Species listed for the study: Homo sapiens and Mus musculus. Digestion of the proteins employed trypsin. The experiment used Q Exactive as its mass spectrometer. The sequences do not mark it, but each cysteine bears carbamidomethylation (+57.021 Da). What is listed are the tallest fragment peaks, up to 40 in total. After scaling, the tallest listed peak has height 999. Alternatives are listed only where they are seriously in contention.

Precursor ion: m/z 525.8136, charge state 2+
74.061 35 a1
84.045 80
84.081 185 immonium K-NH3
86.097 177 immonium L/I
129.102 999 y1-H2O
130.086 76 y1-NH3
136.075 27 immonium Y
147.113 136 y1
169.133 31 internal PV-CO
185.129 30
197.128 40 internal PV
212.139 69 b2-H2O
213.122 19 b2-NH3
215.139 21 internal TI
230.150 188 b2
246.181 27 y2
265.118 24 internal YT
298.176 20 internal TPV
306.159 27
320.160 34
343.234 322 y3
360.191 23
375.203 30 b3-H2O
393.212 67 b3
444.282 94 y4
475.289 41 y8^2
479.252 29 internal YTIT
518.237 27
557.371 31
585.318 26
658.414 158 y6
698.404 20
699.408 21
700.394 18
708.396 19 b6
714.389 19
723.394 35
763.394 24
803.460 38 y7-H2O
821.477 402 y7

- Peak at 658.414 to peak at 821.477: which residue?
  Here the gap is 163.063, a match for tyrosine (Y) with its residue mass of 163.063.

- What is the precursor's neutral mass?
  1049.613 Da, found by subtracting 1.00728 from the m/z and multiplying the difference by 2.

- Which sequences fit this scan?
  * TKYTITPVK (0.99)

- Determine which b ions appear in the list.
  b2, b3 and b6.

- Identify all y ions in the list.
  y1, y2, y3, y4, y6, y7 and y8.

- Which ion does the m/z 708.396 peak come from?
  The peak at m/z 708.396 is b6: the first 6 residues (TKYTIT), charge 1+.